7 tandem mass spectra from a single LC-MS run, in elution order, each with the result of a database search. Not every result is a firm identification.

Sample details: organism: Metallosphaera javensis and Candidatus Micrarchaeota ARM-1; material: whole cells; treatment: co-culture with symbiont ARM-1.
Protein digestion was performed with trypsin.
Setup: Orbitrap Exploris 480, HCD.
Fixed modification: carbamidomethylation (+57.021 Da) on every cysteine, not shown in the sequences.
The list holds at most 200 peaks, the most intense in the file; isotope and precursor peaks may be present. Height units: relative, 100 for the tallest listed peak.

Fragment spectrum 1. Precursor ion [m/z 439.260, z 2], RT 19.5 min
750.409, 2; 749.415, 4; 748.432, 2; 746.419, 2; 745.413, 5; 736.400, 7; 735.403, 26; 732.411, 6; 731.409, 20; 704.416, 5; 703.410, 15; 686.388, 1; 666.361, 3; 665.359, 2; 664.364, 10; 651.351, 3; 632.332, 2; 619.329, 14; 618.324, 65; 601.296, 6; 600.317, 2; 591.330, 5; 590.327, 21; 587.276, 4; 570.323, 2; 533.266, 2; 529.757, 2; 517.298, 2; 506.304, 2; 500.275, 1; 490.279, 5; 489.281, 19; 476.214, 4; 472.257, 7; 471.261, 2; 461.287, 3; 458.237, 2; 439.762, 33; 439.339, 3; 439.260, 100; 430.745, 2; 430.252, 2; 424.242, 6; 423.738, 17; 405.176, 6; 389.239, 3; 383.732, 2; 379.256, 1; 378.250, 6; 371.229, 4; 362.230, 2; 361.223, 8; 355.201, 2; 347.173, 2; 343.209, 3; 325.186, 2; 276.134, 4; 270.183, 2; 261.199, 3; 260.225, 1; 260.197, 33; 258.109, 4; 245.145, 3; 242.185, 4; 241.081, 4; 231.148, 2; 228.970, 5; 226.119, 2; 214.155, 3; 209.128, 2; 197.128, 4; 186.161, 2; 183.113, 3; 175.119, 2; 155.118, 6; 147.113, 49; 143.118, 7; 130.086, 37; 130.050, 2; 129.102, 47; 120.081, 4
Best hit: K(+14.02)AFQELK [0.90]
Theoretical neutral mass: 876.5069 Da
Share of listed intensity explained: 83%
Bond coverage: 6 of 6
Explained peaks: 120.081: immonium F | 129.102: y1-H2O | 130.086: y1-NH3 | 147.113: y1 | 186.161: a2 | 197.128: b2-NH3 | 214.155: b2 | 242.185: y2-H2O | 245.145: b4 2+ | 258.109: internal QE | 260.197: y2 | 261.199: y2 M+1 | 276.134: internal FQ | 343.209: b3-H2O | 347.173: internal AFQ | 361.223: b3 | 362.230: b3 M+1 | 371.229: y3-H2O | 389.239: y3 | 405.176: internal FQE | 430.252: p-H2O 2+ | 430.745: p-NH3 2+ | 439.260: p 2+ | 439.762: p 2+ M+1 | 461.287: a4 | 472.257: b4-NH3 | 476.214: internal AFQE | 489.281: b4 | 500.275: y4-NH3 | 517.298: y4 | 590.327: a5 | 591.330: a5 M+1 | 600.317: b5-H2O | 601.296: b5-NH3 | 618.324: b5 | 619.329: b5 M+1 | 664.364: y5 | 703.410: a6 | 704.416: a6 M+1 | 731.409: b6 | 732.411: b6 M+1 | 735.403: y6 | 736.400: y6 M+1

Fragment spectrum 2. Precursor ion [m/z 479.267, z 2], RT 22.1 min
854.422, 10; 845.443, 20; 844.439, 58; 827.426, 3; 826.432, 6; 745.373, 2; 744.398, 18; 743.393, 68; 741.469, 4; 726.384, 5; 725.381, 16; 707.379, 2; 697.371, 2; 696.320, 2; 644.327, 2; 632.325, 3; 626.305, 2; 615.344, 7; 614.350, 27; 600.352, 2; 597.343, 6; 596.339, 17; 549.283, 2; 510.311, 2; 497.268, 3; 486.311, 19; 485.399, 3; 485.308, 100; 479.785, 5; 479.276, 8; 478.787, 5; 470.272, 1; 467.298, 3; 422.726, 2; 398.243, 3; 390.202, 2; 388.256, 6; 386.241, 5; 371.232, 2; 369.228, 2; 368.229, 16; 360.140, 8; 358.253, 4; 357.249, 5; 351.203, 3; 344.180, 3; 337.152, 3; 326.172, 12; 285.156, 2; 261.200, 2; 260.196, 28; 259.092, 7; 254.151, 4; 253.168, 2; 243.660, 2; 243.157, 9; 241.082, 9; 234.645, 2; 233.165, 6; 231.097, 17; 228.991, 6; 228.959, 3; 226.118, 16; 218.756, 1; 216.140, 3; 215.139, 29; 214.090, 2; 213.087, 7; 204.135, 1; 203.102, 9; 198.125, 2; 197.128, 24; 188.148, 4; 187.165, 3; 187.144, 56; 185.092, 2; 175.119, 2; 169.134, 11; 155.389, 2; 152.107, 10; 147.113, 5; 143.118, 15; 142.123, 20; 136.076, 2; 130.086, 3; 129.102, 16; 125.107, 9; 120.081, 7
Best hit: LTEEPQK(+14.02)V [0.90]
Theoretical neutral mass: 956.5179 Da
Share of listed intensity explained: 74%
Bond coverage: 6 of 7
Explained peaks: 187.144: a2 | 188.148: a2 M+1 | 197.128: b2-H2O | 198.125: internal PQ-CO | 203.102: internal TE-CO | 213.087: internal TE-H2O | 214.090: internal TE-H2O M+1 | 215.139: b2 | 216.140: b2 M+1 | 226.118: internal PQ | 231.097: internal TE | 234.645: y4-NH3 2+ | 241.082: internal EE-H2O | 243.157: y4 2+ | 243.660: y4 2+ M+1 | 259.092: internal EE | 260.196: y2 | 261.200: y2 M+1 | 326.172: b3-H2O | 344.180: b3 | 360.140: internal TEE | 368.229: internal PQK(+14.02) | 371.232: y3-NH3 | 388.256: y3 | 422.726: y7 2+ | 467.298: y4-H2O | 485.308: y4 | 486.311: y4 M+1 | 497.268: internal EPQK(+14.02) | 596.339: y5-H2O | 597.343: y5-H2O M+1 | 614.350: y5 | 725.381: y6-H2O | 726.384: y6-H2O M+1 | 743.393: y6 | 744.398: y6 M+1 | 826.432: y7-H2O | 844.439: y7 | 845.443: y7 M+1

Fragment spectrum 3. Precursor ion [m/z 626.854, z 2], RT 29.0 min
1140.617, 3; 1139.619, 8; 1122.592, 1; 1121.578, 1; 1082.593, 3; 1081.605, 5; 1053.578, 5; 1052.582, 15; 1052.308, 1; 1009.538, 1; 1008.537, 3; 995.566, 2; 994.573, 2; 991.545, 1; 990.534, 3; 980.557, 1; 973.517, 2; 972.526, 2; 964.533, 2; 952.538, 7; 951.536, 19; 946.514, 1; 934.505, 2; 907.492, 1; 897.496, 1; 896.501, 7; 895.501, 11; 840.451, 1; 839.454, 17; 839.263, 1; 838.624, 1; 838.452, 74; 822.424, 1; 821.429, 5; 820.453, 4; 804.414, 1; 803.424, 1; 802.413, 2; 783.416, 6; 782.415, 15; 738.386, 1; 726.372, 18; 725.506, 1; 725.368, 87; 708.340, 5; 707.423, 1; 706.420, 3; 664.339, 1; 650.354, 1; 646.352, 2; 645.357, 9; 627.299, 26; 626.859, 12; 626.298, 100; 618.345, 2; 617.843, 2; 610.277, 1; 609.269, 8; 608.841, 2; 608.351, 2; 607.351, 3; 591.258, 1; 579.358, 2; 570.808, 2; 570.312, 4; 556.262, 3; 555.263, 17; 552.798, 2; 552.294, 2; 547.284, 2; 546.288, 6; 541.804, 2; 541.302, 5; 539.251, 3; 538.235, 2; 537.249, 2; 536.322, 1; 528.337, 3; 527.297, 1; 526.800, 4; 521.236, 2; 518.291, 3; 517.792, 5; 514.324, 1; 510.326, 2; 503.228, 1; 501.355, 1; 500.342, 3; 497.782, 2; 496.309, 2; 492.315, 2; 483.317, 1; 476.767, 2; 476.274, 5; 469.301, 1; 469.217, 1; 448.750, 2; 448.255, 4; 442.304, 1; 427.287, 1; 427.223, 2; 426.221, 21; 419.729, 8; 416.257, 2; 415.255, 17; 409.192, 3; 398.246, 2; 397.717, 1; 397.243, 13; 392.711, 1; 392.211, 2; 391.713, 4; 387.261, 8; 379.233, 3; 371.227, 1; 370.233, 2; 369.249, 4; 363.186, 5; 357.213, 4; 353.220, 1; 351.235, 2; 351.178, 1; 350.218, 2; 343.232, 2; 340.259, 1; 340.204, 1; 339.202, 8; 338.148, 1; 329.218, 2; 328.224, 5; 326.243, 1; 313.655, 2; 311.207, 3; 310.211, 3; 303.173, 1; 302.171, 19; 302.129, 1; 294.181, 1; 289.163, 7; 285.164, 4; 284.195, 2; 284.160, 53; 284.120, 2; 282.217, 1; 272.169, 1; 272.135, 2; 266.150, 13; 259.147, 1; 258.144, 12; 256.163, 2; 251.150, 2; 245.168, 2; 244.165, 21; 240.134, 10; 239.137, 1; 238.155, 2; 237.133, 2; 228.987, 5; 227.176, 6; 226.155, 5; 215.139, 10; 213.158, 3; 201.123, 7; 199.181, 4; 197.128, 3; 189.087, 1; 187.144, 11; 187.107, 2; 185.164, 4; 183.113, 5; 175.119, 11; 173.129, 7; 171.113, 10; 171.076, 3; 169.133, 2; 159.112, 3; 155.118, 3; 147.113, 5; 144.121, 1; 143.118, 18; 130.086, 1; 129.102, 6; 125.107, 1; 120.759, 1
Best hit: GLSVLHVNSTPK via the M+1 peak [0.90]
Theoretical neutral mass: 1250.6983 Da
Share of listed intensity explained: 20%
Bond coverage: 9 of 11
Explained peaks: 129.102: y1-H2O | 130.086: y1-NH3 | 143.118: a2 | 144.121: a2 M+1 | 147.113: y1 | 171.113: b2 | 226.155: y2-H2O | 240.134: b3-H2O | 244.165: y2 | 245.168: y2 M+1 | 258.144: b3 | 259.147: b3 M+1 | 329.218: a4 | 339.202: b4-H2O | 340.204: b4-H2O M+1 | 350.218: internal VLH | 351.178: internal HVN | 357.213: b4 | 391.713: y7 2+ | 392.211: y7 2+ M+1 | 392.711: y7 2+ M+2 | 448.255: y8 2+ | 497.782: y9 2+ | 541.302: y10 2+ | 541.804: y10 2+ M+1 | 546.288: y5 | 579.358: a6 | 607.351: b6 | 608.351: b6 M+1 | 617.843: p-NH3 2+ | 618.345: p-NH3 2+ M+1 | 645.357: y6 | 706.420: b7 | 707.423: b7 M+1 | 782.415: y7 | 783.416: y7 M+1 | 895.501: y8 | 896.501: y8 M+1 | 907.492: b9 | 980.557: a10 | 990.534: b10-H2O | 991.545: b10-H2O M+1 | 994.573: y9 | 1008.537: b10 | 1009.538: b10 M+1 | 1081.605: y10

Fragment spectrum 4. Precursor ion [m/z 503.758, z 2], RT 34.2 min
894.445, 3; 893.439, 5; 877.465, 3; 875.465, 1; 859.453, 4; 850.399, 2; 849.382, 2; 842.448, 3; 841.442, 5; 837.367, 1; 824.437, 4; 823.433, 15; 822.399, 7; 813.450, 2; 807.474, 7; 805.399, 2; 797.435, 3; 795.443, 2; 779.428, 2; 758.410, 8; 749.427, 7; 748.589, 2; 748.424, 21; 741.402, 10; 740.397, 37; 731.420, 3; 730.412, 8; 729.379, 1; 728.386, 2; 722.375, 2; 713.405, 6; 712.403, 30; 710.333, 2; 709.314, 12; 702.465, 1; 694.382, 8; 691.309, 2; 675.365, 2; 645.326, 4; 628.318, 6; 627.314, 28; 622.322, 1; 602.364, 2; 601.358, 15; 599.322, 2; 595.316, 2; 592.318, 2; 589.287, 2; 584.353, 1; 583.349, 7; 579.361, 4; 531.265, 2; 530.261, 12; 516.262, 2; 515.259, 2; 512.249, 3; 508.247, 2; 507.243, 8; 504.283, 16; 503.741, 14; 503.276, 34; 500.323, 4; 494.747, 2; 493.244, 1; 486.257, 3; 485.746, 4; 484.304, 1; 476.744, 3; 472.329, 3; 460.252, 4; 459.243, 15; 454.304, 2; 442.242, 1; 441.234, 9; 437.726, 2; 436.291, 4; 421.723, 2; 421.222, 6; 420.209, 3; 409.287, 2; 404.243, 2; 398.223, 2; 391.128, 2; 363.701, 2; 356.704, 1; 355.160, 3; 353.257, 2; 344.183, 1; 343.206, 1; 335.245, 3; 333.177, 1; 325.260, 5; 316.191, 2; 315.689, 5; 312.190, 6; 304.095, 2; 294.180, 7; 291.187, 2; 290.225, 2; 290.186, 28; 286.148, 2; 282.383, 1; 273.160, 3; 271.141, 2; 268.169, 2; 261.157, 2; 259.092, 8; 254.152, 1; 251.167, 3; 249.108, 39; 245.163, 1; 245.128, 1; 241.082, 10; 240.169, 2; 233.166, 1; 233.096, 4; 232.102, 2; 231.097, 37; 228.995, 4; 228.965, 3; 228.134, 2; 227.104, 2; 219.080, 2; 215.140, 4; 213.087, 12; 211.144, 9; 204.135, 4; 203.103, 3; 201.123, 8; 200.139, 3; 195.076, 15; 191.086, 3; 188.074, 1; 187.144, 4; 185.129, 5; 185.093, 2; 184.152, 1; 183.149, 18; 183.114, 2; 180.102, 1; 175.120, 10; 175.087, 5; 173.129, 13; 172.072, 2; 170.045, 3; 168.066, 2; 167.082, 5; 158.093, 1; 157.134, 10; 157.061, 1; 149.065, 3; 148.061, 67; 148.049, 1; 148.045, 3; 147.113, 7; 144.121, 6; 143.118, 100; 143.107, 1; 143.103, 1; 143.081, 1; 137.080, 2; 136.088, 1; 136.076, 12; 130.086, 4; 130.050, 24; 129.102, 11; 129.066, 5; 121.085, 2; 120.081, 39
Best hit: EEFK(+14.02)PLTE [0.90]
Theoretical neutral mass: 1005.5019 Da
Share of listed intensity explained: 48%
Bond coverage: 7 of 7
Explained peaks: 120.081: immonium F | 121.085: immonium F M+1 | 130.050: y1-H2O | 148.061: y1 | 149.065: y1 M+1 | 183.149: internal PL-CO | 184.152: internal PL-CO M+1 | 187.144: internal LT-CO | 211.144: internal PL | 215.140: internal LT | 231.097: a2 | 232.102: a2 M+1 | 240.169: internal K(+14.02)P | 241.082: b2-H2O | 249.108: y2 | 259.092: b2 | 290.186: internal FK(+14.02) | 291.187: internal FK(+14.02) M+1 | 294.180: internal PLT-H2O | 312.190: internal PLT | 344.183: y3-H2O | 353.257: internal K(+14.02)PL | 421.222: b7-H2O 2+ | 421.723: b7-H2O 2+ M+1 | 441.234: y4-H2O | 442.242: y4-H2O M+1 | 454.304: internal K(+14.02)PLT | 459.243: y4 | 494.747: p-H2O 2+ | 500.323: internal FK(+14.02)PL | 530.261: b4-H2O | 531.265: b4-H2O M+1 | 583.349: y5-H2O | 584.353: y5-H2O M+1 | 601.358: y5 | 602.364: y5 M+1 | 627.314: b5-H2O | 628.318: b5-H2O M+1 | 645.326: b5 | 730.412: y6-H2O | 731.420: y6-H2O M+1 | 740.397: b6-H2O | 741.402: b6-H2O M+1 | 748.424: y6 | 749.427: y6 M+1 | 758.410: b6 | 841.442: b7-H2O | 842.448: b7-H2O M+1 | 859.453: b7 | 877.465: y7

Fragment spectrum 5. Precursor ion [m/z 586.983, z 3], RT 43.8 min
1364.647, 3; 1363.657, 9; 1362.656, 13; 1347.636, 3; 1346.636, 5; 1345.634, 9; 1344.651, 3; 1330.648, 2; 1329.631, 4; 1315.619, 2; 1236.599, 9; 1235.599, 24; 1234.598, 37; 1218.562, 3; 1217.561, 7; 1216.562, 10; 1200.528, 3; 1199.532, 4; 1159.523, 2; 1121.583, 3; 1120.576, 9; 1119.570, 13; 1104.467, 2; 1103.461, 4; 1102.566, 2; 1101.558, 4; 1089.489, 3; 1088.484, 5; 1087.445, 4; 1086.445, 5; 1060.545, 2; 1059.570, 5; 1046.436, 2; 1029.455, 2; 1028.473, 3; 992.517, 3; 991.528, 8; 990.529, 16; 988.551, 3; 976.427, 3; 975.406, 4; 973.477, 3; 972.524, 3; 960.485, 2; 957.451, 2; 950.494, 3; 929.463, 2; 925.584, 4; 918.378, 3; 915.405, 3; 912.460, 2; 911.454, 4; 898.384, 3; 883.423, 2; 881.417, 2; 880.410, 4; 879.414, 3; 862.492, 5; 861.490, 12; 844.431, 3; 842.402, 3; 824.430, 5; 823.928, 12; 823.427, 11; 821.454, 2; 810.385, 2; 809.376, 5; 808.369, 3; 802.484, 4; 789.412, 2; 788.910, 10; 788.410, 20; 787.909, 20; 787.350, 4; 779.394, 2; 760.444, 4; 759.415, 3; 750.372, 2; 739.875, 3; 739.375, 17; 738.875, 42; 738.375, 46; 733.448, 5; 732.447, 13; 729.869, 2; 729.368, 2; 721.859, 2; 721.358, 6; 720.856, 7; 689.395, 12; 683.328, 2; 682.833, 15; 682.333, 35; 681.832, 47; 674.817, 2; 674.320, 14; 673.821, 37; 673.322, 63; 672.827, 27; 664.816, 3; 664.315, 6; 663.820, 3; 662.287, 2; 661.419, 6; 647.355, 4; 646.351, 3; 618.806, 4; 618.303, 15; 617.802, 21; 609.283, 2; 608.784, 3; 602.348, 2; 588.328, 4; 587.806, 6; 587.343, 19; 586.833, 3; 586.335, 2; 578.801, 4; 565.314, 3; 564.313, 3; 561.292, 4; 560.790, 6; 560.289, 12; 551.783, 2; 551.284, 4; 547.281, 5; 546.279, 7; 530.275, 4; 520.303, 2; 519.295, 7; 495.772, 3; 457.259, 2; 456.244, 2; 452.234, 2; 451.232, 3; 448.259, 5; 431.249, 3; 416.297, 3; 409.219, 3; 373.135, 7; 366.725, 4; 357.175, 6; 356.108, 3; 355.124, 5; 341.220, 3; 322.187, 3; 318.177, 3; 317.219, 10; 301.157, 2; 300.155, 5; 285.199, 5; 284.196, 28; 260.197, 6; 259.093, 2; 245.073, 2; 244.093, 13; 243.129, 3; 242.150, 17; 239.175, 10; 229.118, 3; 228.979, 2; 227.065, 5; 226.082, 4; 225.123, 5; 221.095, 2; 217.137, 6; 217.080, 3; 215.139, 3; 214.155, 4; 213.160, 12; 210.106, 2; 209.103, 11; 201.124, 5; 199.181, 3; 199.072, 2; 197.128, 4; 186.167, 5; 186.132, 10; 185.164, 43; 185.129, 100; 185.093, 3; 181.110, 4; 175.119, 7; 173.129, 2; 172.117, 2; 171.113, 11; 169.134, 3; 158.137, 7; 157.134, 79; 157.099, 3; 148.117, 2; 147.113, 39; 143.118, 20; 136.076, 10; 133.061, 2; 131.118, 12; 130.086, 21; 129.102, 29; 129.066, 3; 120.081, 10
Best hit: LAVIQDEEEAK(+14.02)AMGIK [0.90]
Theoretical neutral mass: 1757.9233 Da
Share of listed intensity explained: 73%
Bond coverage: 14 of 15
Explained peaks: 129.102: y1-H2O | 130.086: y1-NH3 | 143.118: internal AV-CO | 147.113: y1 | 148.117: y1 M+1 | 157.134: a2 | 158.137: a2 M+1 | 171.113: internal AV | 172.117: internal AV M+1 | 185.129: b2 | 185.164: internal VI-CO | 186.132: b2 M+1 | 186.167: internal VI-CO M+1 | 213.160: internal VI | 214.155: internal AK(+14.02) | 242.150: internal IQ | 244.093: internal QD | 259.093: internal EE | 260.197: y2 | 284.196: b3 | 285.199: b3 M+1 | 317.219: y3 | 341.220: internal VIQ | 355.124: internal QDE-H2O | 357.175: internal IQD | 366.725: y7 2+ | 373.135: internal QDE | 431.249: y8 2+ | 448.259: y4 | 456.244: internal VIQD | 495.772: y9 2+ | 519.295: y5 | 520.303: y5 M+1 | 551.284: y10-H2O 2+ | 551.783: y10-H2O 2+ M+1 | 560.289: y10 2+ | 560.790: y10 2+ M+1 | 561.292: y10 2+ M+2 | 617.802: y11 2+ | 618.303: y11 2+ M+1 | 618.806: y11 2+ M+2 | 672.827: y12-H2O 2+ | 673.322: y12-NH3 2+ | 673.821: y12-NH3 2+ M+1 | 674.320: y12-NH3 2+ M+2 | 674.817: y12-NH3 2+ M+3 | 681.832: y12 2+ | 682.333: y12 2+ M+1 | 682.833: y12 2+ M+2 | 683.328: y12 2+ M+3 | 729.368: y13-H2O 2+ | 729.869: y13-H2O 2+ M+1 | 732.447: y7 | 733.448: y7 M+1 | 738.375: y13 2+ | 738.875: y13 2+ M+1 | 739.375: y13 2+ M+2 | 739.875: y13 2+ M+3 | 750.372: b14 2+ | 779.394: y14-NH3 2+ | 787.909: y14 2+ | 788.410: y14 2+ M+1 | 788.910: y14 2+ M+2 | 789.412: y14 2+ M+3 | 823.427: y15 2+ | 823.928: y15 2+ M+1 | 824.430: y15 2+ M+2 | 861.490: y8 | 862.492: y8 M+1 | 972.524: y9-H2O | 990.529: y9 | 991.528: y9 M+1 | 1101.558: y10-H2O | 1102.566: y10-H2O M+1 | 1119.570: y10 | 1120.576: y10 M+1 | 1121.583: y10 M+2 | 1234.598: y11 | 1235.599: y11 M+1 | 1236.599: y11 M+2 | 1344.651: y12-H2O | 1345.634: y12-NH3 | 1346.636: y12-NH3 M+1 | 1347.636: y12-NH3 M+2 | 1362.656: y12 | 1363.657: y12 M+1

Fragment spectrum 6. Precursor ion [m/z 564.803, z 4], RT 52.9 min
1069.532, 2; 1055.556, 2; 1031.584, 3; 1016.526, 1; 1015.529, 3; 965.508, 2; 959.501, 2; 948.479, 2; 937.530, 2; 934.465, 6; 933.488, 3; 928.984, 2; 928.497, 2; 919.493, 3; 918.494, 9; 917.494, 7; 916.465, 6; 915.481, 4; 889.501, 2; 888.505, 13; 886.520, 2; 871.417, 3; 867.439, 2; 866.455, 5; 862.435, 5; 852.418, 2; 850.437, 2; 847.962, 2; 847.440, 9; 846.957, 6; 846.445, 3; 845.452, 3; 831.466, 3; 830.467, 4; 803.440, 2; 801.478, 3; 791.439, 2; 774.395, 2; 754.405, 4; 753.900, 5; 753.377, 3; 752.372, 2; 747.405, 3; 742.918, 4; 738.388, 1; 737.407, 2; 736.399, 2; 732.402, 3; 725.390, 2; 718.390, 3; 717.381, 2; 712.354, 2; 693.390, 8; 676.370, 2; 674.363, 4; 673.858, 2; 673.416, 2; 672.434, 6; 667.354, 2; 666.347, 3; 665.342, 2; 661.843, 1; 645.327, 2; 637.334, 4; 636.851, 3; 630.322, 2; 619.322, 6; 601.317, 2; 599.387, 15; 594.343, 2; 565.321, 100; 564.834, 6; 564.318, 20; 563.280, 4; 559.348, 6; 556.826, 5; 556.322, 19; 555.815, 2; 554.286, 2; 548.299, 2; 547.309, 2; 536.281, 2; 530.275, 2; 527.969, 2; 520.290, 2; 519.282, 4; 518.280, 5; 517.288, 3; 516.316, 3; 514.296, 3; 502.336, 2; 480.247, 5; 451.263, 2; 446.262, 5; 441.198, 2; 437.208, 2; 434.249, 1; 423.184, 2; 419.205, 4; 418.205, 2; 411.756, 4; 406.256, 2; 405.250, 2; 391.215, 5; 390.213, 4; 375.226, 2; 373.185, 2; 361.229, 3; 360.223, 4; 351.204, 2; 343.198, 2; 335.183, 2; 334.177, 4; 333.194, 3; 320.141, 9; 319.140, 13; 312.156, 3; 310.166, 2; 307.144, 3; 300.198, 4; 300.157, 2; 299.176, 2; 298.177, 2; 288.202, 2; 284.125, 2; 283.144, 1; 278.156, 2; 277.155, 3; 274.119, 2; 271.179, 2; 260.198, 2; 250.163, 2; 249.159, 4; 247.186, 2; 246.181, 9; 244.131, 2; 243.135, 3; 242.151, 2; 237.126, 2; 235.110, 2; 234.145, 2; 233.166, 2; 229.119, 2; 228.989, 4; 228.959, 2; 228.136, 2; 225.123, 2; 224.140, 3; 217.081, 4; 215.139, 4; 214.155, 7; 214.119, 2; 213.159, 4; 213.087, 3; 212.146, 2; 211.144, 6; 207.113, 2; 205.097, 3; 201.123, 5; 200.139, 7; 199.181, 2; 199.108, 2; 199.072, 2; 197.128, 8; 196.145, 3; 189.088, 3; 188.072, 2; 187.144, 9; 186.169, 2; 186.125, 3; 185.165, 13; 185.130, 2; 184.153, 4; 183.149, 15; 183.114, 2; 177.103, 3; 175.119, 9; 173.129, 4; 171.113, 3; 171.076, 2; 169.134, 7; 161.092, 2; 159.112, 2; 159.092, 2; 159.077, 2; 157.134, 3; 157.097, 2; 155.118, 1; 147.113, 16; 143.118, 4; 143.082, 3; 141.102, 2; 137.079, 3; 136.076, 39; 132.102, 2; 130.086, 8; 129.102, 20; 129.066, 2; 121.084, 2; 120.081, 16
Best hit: VISTYSVGFDHIDVK(+14.02)YALSK [0.25]; or another sequence or form [0.75]
Explained peaks: 120.081: immonium F | 121.084: immonium F M+1 | 129.102: y1-H2O | 130.086: y1-NH3 | 136.076: immonium Y | 137.079: immonium Y M+1 | 147.113: y1 | 185.165: a2 | 186.169: a2 M+1 | 201.123: y4-NH3 2+ | 213.159: b2 | 234.145: y2 | 244.131: internal SVG | 300.198: b3 | 405.250: internal VK(+14.02)Y | 411.756: y7 2+ | 594.343: y10 2+ | 619.322: y16 3+ | 637.334: b17 3+ | 725.390: y12 2+ | 732.402: b7-H2O | 753.900: y13 2+ | 754.405: y13 2+ M+1 | 803.440: y14 2+ | 846.957: y15 2+ | 928.497: y16 2+ | 937.530: y8 | 1055.556: b19 2+ | 1069.532: b10

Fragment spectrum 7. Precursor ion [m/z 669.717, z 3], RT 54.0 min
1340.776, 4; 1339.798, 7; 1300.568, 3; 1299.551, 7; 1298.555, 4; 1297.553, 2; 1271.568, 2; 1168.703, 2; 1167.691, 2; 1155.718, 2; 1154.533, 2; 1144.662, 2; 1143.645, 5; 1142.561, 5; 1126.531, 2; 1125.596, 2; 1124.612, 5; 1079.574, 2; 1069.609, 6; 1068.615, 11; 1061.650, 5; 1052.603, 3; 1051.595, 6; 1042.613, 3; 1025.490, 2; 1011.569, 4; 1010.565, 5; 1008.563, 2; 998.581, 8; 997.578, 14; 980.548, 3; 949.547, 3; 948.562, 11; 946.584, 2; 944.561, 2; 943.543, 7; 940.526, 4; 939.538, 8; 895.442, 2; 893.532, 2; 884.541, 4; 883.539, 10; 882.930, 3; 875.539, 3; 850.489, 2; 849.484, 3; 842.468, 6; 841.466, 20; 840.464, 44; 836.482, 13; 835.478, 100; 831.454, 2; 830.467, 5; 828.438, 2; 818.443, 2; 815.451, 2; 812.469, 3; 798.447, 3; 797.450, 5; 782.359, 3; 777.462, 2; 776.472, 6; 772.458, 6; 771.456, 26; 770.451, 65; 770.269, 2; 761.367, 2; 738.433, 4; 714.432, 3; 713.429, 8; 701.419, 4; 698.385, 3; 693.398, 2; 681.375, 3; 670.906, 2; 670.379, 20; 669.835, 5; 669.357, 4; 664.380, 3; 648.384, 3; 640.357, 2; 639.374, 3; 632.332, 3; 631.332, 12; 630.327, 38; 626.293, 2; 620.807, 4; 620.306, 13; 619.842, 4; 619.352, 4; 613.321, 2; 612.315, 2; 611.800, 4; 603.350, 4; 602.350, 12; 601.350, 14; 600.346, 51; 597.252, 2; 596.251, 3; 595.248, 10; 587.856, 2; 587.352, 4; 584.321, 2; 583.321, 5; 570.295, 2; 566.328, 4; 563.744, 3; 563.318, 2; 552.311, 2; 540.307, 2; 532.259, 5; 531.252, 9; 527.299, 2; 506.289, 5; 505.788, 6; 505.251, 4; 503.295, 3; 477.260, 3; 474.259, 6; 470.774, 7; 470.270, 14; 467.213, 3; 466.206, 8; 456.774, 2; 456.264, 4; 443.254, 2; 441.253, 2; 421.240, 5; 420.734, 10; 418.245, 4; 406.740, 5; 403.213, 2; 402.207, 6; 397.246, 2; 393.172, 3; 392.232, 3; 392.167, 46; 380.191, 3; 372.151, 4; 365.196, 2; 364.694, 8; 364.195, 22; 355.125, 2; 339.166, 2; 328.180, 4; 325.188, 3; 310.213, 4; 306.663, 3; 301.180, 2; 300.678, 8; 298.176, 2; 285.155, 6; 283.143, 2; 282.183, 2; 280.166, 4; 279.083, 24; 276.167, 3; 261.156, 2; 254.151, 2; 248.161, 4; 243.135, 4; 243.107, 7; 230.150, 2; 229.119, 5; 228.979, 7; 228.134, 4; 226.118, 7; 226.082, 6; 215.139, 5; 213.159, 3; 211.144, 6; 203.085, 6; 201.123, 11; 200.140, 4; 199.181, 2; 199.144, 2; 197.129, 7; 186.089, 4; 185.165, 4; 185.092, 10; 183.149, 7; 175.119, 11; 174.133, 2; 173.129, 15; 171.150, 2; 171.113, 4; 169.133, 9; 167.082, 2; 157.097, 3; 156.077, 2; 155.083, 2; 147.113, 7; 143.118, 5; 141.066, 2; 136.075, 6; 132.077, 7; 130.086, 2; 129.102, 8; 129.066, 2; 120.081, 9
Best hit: RMAPTAPLVANLGLPQVTR via the M+2 peak [0.90]
Theoretical neutral mass: 2004.1302 Da
Share of listed intensity explained: 23%
Bond coverage: 10 of 18
Explained peaks: 175.119: y1 | 276.167: y2 | 282.183: internal APL | 285.155: internal VAN | 300.678: y5 2+ | 301.180: y5 2+ M+1 | 310.213: internal PLV | 325.188: internal PQV | 503.295: y4 | 583.321: y5-NH3 | 584.321: y5-NH3 M+1 | 600.346: y5 | 601.350: y5 M+1 | 602.350: y5 M+2 | 603.350: y5 M+3 | 713.429: y6 | 714.432: y6 M+1 | 770.451: y7 | 771.456: y7 M+1 | 772.458: y7 M+2 | 883.539: y8 | 884.541: y8 M+1 | 980.548: y9-NH3 | 997.578: y9 | 998.581: y9 M+1 | 1008.563: b10 | 1051.595: y10-NH3 | 1052.603: y10-NH3 M+1 | 1068.615: y10 | 1167.691: y11 | 1168.703: y11 M+1